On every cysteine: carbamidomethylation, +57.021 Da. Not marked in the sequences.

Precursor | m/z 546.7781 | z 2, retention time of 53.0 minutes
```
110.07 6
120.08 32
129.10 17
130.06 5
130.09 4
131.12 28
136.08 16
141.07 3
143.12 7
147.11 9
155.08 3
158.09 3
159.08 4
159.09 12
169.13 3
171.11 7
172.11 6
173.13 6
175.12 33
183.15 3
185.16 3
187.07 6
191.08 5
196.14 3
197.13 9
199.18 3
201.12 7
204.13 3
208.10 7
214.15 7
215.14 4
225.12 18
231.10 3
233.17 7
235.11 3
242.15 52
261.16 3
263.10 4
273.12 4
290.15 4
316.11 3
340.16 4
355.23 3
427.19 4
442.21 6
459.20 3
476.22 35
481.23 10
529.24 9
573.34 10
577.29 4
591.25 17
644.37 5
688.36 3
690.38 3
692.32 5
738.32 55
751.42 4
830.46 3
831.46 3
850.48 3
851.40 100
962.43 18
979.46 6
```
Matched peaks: 175.12 is y1 +R | 290.15 is y2 +D | 476.22 is y3 +W | 591.25 is y4 +D | 738.32 is y5 +F | 851.40 is y6 +I | 979.46 is y7 +Q | 242.15 is b2 +LQ | 355.23 is b3 +I | 158.09 is y1-NH3 | 273.12 is y2-NH3 | 459.20 is y3-NH3 | 962.43 is y7-NH3 | 481.23 is y7-H2O 2+ | 225.12 is b2-NH3 | 214.15 is a2 | 233.17 is int. IF-CO | 235.11 is int. FD-CO | 261.16 is int. IF | 263.10 is int. FD | 120.08 is imm F | 159.09 is imm W
Candidate sequences:
1. LQIFDWDR: 99%
PTMs: none
Precursor error: +1.5 ppm
Backbone bonds with an ion: 7 of 7
Observed mass: 1091.542 Da

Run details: Conditions of this sample: organism: Dichocoenia stokesii; material: coral nubbin (tissue with skeleton). Protease used: trypsin. Measured on Orbitrap Fusion Lumos.